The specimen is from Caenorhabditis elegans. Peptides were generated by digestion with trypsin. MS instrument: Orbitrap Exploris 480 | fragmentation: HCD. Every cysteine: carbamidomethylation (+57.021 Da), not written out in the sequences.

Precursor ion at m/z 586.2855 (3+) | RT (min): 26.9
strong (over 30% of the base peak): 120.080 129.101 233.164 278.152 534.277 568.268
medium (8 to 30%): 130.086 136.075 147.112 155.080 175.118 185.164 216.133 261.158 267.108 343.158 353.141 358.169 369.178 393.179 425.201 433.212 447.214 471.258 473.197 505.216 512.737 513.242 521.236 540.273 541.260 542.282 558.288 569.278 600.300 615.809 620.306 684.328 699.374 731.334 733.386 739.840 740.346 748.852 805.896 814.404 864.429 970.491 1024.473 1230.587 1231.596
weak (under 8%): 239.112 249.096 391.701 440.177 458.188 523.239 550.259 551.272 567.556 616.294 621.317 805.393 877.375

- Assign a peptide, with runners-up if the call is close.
  FIEHHTQMIVQDMK (0.90)

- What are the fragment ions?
  120.080 F immonium, 233.164 a2, 278.152 y2, 129.101 y1-H2O, 147.112 y1, 620.306 y5, 684.328 y11++, 748.852 y12++, 267.108 internal-EH, 569.278 b9++, 740.346 b12++, 261.158 b2, 447.214 b7++, 739.840 y12-H2O++, 521.236 y4, 130.086 y1-NH3, 733.386 y6, 864.429 y7, 512.737 b8++, 343.158 internal-VQD, 505.216 internal-EHHT, 1230.587 y10, 805.896 y13++ iso1, 1024.473 b8, 393.179 y3, 805.393 y13++, 249.096 internal-EH-H2O, 239.112 internal-HT

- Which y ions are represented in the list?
  y1, y2, y3, y4, y5, y6, y7, y10, y11, y12 and y13.

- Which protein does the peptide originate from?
  Piwi domain-containing protein (ppw-2, Q9N585), residues 623 to 636.

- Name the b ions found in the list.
  b2, b7, b8, b9 and b12.

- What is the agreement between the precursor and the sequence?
  Compared with the calculated m/z (586.2885), the error amounts to -5.1 ppm.